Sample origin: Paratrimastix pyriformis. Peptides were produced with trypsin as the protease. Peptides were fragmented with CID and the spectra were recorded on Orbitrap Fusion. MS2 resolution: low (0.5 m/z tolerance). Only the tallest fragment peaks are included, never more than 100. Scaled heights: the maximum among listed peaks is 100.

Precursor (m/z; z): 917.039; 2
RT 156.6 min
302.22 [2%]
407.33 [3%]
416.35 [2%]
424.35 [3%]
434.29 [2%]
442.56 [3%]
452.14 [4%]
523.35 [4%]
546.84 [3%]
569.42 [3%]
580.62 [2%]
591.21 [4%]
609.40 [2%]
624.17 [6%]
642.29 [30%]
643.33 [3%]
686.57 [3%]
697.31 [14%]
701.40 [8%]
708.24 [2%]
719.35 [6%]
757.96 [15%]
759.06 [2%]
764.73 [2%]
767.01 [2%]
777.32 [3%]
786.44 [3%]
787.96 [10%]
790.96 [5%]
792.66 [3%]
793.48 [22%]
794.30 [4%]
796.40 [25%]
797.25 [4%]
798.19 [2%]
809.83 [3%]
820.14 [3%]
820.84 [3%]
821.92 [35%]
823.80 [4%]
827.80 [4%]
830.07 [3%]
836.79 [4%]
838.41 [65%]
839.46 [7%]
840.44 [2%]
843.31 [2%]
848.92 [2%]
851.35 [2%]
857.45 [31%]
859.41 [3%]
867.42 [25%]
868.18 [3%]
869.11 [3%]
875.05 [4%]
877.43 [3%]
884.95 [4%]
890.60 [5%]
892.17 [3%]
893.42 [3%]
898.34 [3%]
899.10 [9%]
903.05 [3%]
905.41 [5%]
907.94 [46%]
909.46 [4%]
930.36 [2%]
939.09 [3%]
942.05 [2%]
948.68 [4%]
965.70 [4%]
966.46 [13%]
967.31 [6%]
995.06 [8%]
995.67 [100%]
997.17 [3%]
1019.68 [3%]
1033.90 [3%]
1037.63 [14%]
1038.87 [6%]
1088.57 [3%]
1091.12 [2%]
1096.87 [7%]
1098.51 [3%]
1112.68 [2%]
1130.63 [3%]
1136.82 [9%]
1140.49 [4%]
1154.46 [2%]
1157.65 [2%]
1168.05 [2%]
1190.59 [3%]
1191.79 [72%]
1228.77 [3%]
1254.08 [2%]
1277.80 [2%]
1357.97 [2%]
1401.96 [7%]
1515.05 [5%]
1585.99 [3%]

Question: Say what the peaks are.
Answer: 642.29 [y7], 838.41 [y9], 966.46 [y10], 1037.63 [y11], 697.31 [b5], 796.40 [b6], 867.42 [b7], 995.67 [b8], 1191.79 [b10], 1585.99 [b14], 907.94 [precursor-18^2], 643.33 [y7 13C], 797.25 [b6 13C], 967.31 [y10 13C]

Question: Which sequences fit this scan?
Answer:
* (tmt)-ADPALVAQPVPLLAGAT [firm, 99%]

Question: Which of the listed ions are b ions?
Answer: b5, b6, b7, b8, b10 and b14.

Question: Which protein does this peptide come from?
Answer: MFS-type transporter (PAPYR_2293, A0ABQ8UQ13), residues 582 to 598.

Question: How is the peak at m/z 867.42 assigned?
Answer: m/z 867.42 represents b7, namely the first 7 residues (ADPALVA), charge 1+.

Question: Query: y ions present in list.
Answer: y7, y9, y10 and y11.